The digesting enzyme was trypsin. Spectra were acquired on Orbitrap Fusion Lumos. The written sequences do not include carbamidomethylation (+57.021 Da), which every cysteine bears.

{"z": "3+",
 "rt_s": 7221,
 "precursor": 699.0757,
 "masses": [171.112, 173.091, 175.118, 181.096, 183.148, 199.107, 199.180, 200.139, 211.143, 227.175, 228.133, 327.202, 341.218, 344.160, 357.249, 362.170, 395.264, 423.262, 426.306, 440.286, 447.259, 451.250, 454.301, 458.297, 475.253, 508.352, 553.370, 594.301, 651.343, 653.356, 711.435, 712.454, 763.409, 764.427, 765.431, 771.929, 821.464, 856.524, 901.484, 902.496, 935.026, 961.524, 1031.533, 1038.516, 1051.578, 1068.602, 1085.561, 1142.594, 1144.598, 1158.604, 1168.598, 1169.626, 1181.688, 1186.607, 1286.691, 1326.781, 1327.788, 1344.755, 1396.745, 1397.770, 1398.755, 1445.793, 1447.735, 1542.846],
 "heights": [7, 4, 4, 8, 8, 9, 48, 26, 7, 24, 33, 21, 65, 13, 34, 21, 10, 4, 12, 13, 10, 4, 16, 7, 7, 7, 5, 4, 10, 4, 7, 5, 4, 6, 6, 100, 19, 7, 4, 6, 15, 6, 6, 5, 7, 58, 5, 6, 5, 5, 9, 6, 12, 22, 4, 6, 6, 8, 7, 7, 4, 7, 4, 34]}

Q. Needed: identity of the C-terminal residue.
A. Lysine, written K.

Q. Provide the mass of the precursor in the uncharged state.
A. With 1.00728 as the proton mass, (m/z − 1.00728) × 3 = 2094.205 Da.

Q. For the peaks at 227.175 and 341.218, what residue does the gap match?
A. gap=114.043; residue=asparagine (N); residue mass=114.043

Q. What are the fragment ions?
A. {"y3": 357.249, "y4": 458.297, "y7": 856.524, "y9": 1068.602, "y10": 1181.688, "y11": 1344.755, "y12": 1445.793, "y13": 1542.846, "y13^2+": 771.929, "y14^2+": 821.464, "y16^2+": 935.026, "b2": 227.175, "b3": 341.218, "b4": 454.301, "b5": 553.370, "y4-H2O": 440.286, "y9-NH3": 1051.578, "y13-NH3^2+": 763.409, "a2": 199.180, "a4": 426.306, "internal PT-CO": 171.112, "internal PT-H2O": 181.096, "internal IP-CO": 183.148, "internal PT": 199.107, "internal LN-CO": 200.139, "internal IP": 211.143, "internal LN": 228.133, "internal NLV": 327.202, "internal PTY-H2O": 344.160, "internal PTY": 362.170, "internal PTYI": 475.253}

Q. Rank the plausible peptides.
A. LLNLVPTYIPDREITPLK (99%)

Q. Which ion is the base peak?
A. m/z 771.929 is due to y13^2+, that is, the last 13 residues (PTYIPDREITPLK), charge 2+.

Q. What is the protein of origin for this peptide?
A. Unconventional myosin-VIIa (MYO7A, Q13402), residues 1409 to 1426.

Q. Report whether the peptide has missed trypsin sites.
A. The count is 1, after R12.

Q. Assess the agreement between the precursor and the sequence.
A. m/z (calc) = 699.0769; error = -1.7 ppm.